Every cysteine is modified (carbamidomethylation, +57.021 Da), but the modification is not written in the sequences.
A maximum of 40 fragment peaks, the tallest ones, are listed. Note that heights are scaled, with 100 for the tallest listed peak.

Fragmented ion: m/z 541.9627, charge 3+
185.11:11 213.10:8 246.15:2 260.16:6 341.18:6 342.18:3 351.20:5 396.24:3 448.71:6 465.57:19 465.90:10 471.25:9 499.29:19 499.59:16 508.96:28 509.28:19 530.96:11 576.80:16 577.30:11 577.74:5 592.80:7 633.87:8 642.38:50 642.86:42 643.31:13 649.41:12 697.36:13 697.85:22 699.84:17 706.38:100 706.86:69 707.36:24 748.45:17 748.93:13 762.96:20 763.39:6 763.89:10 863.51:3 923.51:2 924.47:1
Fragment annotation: 260.16 y(2) +IK | 351.20 y(5) 2+ +RRE | 576.80 y(9) 2+ | 642.38 y(10) 2+ +M | 706.38 y(11) 2+ +Q | 471.25 y(11) 3+ | 762.96 y(12) 2+ +L | 509.28 y(12) 3+ | 213.10 b(2) +VL | 341.18 b(3) +Q | 923.51 b(8) | 499.29 y(8)-H2O 2+ | 697.36 y(11)-H2O 2+ | 185.11 a(2)
Plausible peptides:
* VLQMHANERREIK - very strong
Calculated mass: 1622.8675 Da | Bonds covered: 6 of 12 | Protein match: Elongation factor G (fusA, A0A1E7YXP9) | Residues: 362-374 | Organism: Acidithiobacillus caldus | Stretches of unproven order: H5-E8, R9-E11, I12-K13

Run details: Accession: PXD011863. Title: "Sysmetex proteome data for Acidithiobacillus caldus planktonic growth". The specimen is from Acidithiobacillus caldus. Recorded for this sample: material: planktonic cells. Proteolysis: trypsin. The data come from LTQ Orbitrap Elite. Fragment m/z values are accurate only to about 0.5.